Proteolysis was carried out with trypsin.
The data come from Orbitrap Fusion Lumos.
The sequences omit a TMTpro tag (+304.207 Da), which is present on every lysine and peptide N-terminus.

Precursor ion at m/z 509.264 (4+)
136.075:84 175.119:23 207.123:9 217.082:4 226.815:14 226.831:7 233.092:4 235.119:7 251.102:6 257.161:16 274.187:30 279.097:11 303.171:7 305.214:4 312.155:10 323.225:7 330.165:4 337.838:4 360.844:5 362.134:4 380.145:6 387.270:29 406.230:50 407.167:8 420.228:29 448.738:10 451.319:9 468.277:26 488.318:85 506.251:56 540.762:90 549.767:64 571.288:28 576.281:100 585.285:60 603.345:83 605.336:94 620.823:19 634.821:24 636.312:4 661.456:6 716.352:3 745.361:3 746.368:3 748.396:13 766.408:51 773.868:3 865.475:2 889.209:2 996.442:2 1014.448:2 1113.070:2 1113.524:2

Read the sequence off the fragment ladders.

Charge 4+ and m/z 509.264 put the neutral mass of the precursor at 2033.027 Da.

y-ion series, C-terminus onward, starting at 19.018 (water plus a proton):
y1 175.119: +156.101 = R
y2 274.187: +99.068 = V
y3 387.270: +113.083 = L/I
y4 488.318: +101.048 = T
y5 603.345: +115.027 = D
y6 766.408: +163.063 = Y
y7 865.475: +99.067 = V
Step from the last y ion to MH+: 1168.56 = a gap, left open

b series, read from the N-terminus, starting from a proton (1.007):
b1 468.277: +467.270 = Y with the terminal +304.21
b2 605.336: +137.059 = H

Joining the ladders at b 605.336 and y 865.475: 564.23 = a gap, left open

That gives YH[564.23 Da]VYDTLVR; these steps do not settle the rest. Leu and Ile weigh the same, so both are written L.

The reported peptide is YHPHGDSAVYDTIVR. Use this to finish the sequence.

564.23 Da is PHGDSA, whose residues add up to 564.229.
Its calculated mass is 2033.029 Da, and the precursor gives 2033.027.

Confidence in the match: near certain
Labelled peaks: immonium Y 136.075 | y1 175.119 | int. HP-28 207.123 | int. DT 217.082 | int. HP 235.119 | int. YD-28 251.102 | y2-17 257.161 | y2 274.187 | int. YD 279.097 | b2^2 303.171 | tag ion 305.214 | int. DTI-18 312.155 | int. DTI 330.165 | b6^3 337.838 | int. YDT-18 362.134 | int. YDT 380.145 | y3 387.270 | int. PHGD 407.167 | b4^2 420.228 | b5^2 448.738 | b1 468.277 | y4 488.318 | b6^2 506.251 | b7-18^2 540.762 | b7^2 549.767 | b8-18^2 576.281 | b8^2 585.285 | y5 603.345 | b2 605.336 | b9^2 634.821 | b10^2 716.352 | y6-18 748.396 | y6 766.408 | b11^2 773.868 | y7 865.475